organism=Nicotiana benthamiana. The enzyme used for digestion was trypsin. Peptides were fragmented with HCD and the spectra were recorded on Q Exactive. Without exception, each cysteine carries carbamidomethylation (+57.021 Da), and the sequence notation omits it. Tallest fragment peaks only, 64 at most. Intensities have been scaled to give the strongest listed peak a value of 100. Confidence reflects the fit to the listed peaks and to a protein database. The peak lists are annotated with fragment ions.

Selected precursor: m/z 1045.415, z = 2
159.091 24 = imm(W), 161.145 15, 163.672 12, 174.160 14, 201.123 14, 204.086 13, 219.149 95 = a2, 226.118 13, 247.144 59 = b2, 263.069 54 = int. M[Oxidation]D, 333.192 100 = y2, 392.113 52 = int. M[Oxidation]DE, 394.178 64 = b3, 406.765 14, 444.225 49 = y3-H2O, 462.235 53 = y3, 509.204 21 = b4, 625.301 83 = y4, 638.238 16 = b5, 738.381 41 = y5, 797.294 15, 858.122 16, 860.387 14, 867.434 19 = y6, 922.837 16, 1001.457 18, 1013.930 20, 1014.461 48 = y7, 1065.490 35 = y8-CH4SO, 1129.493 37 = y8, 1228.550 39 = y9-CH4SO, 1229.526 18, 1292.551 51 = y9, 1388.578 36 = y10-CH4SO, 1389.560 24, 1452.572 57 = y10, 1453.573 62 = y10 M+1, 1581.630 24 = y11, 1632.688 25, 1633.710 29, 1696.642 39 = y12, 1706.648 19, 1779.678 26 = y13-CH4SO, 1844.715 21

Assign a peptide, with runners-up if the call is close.
1. FVM[Oxidation]DECYDM[Oxidation]ELYEWK	high, 99%

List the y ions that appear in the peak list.
y2, y3, y4, y5, y6, y7, y8, y9, y10, y11 and y12.